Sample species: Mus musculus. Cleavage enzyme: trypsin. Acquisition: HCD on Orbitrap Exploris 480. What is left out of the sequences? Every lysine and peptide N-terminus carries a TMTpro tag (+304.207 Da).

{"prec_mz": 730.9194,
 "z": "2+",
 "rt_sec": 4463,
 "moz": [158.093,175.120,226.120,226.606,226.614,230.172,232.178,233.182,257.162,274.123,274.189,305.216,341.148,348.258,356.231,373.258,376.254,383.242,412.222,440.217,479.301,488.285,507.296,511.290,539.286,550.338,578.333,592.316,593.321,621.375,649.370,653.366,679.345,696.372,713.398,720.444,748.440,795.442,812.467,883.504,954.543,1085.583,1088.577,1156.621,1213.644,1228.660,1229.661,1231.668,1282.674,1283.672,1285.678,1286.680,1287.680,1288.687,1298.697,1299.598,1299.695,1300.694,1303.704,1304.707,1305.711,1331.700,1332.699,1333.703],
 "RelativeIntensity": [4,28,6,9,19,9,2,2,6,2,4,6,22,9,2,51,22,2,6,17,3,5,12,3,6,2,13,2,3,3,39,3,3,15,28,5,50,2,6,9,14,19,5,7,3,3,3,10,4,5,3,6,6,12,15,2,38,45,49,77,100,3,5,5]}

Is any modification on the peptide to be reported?
No, none.

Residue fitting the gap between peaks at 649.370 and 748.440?
Delta = 99.070; match: valine (V) (residue mass 99.068).

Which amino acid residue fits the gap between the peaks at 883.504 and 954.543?
With a residue mass of 71.037, alanine (A) matches the gap of 71.039.

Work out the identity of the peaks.
175.120 (y1+) | 274.189 (y2+) | 373.258 (y3+) | 488.285 (y4+) | 713.398 (y6+) | 812.467 (y7+) | 883.504 (y8+) | 954.543 (y9+) | 1085.583 (y10+) | 376.254 (b1+) | 507.296 (b2+) | 578.333 (b3+) | 649.370 (b4+) | 748.440 (b5+) | 1088.577 (b8+) | 158.093 (y1-NH3+) | 257.162 (y2-NH3+) | 356.231 (y3-NH3+) | 696.372 (y6-NH3+) | 795.442 (y7-NH3+) | 348.258 (a1+) | 479.301 (a2+) | 550.338 (a3+) | 621.375 (a4+) | 720.444 (a5+) | 274.123 (MAA internal) | 341.148 (PQD internal) | 440.217 (VPQD internal) | 539.286 (PQDVV internal) | 305.216 (cleaved tag)

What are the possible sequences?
{"AMAAVPQDVVR": "99%"}

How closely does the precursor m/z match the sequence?
The theoretical value, m/z 730.9144, yields a relative error of +6.9 ppm.

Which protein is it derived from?
BOS complex subunit NCLN (Ncln, Q8VCM8), residues 115 to 125.

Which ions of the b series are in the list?
b1, b2, b3, b4, b5 and b8.

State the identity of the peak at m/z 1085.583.
The ion y10+ gives the peak at m/z 1085.583; it corresponds to the last 10 residues (MAAVPQDVVR), charge 1+.